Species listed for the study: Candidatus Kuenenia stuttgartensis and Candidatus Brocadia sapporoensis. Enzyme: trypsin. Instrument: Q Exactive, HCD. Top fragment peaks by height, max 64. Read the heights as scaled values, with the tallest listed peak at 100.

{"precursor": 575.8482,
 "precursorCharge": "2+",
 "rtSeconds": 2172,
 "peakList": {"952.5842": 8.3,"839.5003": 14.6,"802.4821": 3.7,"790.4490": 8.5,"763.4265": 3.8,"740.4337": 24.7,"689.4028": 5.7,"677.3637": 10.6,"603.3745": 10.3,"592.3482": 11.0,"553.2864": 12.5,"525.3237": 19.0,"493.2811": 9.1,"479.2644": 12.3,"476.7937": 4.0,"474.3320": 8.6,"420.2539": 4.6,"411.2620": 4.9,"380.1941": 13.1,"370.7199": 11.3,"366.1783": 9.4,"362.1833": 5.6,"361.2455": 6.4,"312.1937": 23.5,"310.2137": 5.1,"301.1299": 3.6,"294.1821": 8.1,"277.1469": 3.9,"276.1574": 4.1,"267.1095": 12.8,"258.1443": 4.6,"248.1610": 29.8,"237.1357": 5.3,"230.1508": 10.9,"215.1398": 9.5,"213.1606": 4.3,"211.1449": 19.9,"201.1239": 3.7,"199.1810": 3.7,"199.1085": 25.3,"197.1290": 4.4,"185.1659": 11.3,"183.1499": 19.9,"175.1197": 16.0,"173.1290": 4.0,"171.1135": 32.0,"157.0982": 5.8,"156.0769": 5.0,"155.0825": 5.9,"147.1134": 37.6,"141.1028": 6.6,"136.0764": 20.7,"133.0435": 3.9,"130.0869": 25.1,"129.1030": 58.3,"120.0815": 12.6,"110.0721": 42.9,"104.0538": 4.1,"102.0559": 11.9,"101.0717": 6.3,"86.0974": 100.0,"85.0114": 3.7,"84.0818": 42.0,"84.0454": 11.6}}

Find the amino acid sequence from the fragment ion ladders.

Precursor m/z = 575.8482, charge = 2+, neutral mass = 1149.682 Da.

Here is the y series, read from the C-terminus and starting from water plus a proton (19.018):
y1 147.1134: +128.0956 = K
y2 248.1610: +101.0476 = T
y3 361.2455: +113.0845 = L/I
y4 474.3320: +113.0865 = L/I
y5 603.3745: +129.0425 = E
y6 740.4337: +137.0592 = H
y7 839.5003: +99.0666 = V
y8 952.5842: +113.0839 = L/I
Difference between MH+ and the last y ion: 198.10 = possibly P + T

b series, reading in from the N-terminus, initial value a proton (1.007):
b2 199.1085: +198.1012 = possibly P + T
b3 312.1937: +113.0852 = L/I
b4 411.2620: +99.0683 = V
b6 677.3637: +266.1017 = possibly E + H
b7 790.4490: +113.0853 = L/I
Last b ion to whole peptide (MH+, less water): 342.23 = residues left unassigned

Together the steps give [gap 198.1012]LVHELLTK, with each open stretch written as its mass. Mass does not tell L from I, so L stands for either.

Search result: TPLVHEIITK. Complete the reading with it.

TP weighs 198.100, for the gap of 198.1012.
Total: 1149.676 Da calculated, 1149.682 Da from the precursor.

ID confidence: 99%
Assignments:
* 86.0974 = imm. L/I
* 129.1030 = y1-H2O
* 110.0721 = imm. H
* 84.0818 = imm. K-NH3
* 147.1134 = y1
* 171.1135 = a2
* 248.1610 = y2
* 199.1085 = b2
* 130.0869 = y1-NH3
* 740.4337 = y6
* 312.1937 = b3
* 211.1449 = internal PL
* 183.1499 = internal PL-CO
* 525.3237 = y9++
* 839.5003 = y7
* 380.1941 = internal HEI
* 267.1095 = internal HE
* 479.2644 = internal LVHE
* 102.0559 = imm. E
* 84.0454 = imm. E-H2O
* 185.1659 = internal LV-CO
* 370.7199 = y6++
* 230.1508 = y2-H2O
* 677.3637 = b6
* 603.3745 = y5
* 215.1398 = internal IT
* 366.1783 = internal VHE
* 493.2811 = internal HEII
* 474.3320 = y4
* 790.4490 = b7
* 952.5842 = y8
* 294.1821 = b3-H2O
* 361.2455 = y3
* 689.4028 = internal PLVHEI
* 362.1833 = internal HEI-H2O
* 237.1357 = internal VH
* 310.2137 = internal PLV
* 411.2620 = b4
* 420.2539 = y7++
* 197.1290 = internal IT-H2O
* 213.1606 = internal LV
* 476.7937 = y8++